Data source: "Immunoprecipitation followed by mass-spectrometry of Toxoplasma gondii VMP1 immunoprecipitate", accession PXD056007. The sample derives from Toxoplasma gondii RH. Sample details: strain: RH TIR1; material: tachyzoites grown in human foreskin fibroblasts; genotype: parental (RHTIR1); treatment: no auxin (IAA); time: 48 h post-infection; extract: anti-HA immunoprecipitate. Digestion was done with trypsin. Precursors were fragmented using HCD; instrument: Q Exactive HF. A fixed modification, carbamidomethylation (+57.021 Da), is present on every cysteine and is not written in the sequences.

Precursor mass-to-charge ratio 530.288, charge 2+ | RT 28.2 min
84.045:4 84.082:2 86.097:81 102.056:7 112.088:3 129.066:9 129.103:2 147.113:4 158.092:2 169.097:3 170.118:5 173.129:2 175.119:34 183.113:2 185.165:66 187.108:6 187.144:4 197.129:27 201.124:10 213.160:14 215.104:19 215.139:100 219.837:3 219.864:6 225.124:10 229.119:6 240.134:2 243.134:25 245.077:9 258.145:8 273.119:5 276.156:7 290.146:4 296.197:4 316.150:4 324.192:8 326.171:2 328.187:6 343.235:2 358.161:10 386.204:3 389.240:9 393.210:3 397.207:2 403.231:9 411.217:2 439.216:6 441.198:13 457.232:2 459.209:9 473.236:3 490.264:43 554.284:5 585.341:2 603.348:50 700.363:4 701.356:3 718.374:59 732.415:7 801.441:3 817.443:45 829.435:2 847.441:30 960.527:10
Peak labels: 175.119 is y(1) +R, 290.146 is y(2) +D, 403.231 is y(3) +L, 490.264 is y(4) +S, 603.348 is y(5) +L, 718.374 is y(6) +D, 817.443 is y(7) +V, 243.134 is b(2) +EI, 457.232 is b(4) +VD, 158.092 is y(1)-NH3, 273.119 is y(2)-NH3, 386.204 is y(3)-NH3, 473.236 is y(4)-NH3, 585.341 is y(5)-H2O, 700.363 is y(6)-H2O, 225.124 is b(2)-H2O, 324.192 is b(3)-H2O, 439.216 is b(4)-H2O, 102.056 is a(1), 215.139 is a(2), 173.129 is int LS-CO, 183.113 is int LS-H2O, 185.165 is int IV-CO, 187.108 is int VD-CO, 201.124 is int LS, 213.160 is int IV, 215.104 is int VD, 229.119 is int DL, 316.150 is int DLS, 328.187 is int IVD, 84.045 is E-H2O immonium, 86.097 is L/I immonium, 112.088 is R-NH3 immonium
Proposed peptides: {"EIVDLSLDR": "very strong"}
PTMs: none; Elemental formula: C45H78N12O17; Share of listed intensity explained: 76%; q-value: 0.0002; Protein: Tubulin alpha chain (P10873); Location: 113-121; Observed mass: 1058.561 Da; Order taken from the database: E1-I2